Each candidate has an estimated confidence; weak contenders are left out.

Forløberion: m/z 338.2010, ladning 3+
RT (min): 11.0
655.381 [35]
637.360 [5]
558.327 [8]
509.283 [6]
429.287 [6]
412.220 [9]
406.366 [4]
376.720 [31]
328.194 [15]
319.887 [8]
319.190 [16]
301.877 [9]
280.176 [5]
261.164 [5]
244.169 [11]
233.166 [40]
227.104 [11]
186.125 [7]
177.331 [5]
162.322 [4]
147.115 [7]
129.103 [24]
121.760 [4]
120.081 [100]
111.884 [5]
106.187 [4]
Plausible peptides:
1. FLPPEGKPK: 0.99
Precursor mass error: +5.8 ppm
Matched intensity: 86%
Bonds covered: 6 of 8
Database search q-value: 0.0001
Taxon: Saccharomyces cerevisiae
Order not shown by the fragments: F1-L2, G6-K7
Identified fragments:
y1 147.115
y2 244.169
y4 429.287
y5 558.327
y6 655.381
y6++ 328.194
y7++ 376.720
b2 261.164
y1-H2O 129.103
y6-H2O 637.360
y6-H2O++ 319.190
a2 233.166
internal-GK 186.125
internal-PE 227.104
internal-PEGK 412.220
F immonium 120.081

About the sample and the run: Sample species: Saccharomyces cerevisiae. The sample: material: mitochondria; genotype: wild type; method: Orbitrap Exploris 480, DDA positive mode. The enzyme used for digestion was trypsin. For these spectra the fragmentation method was HCD.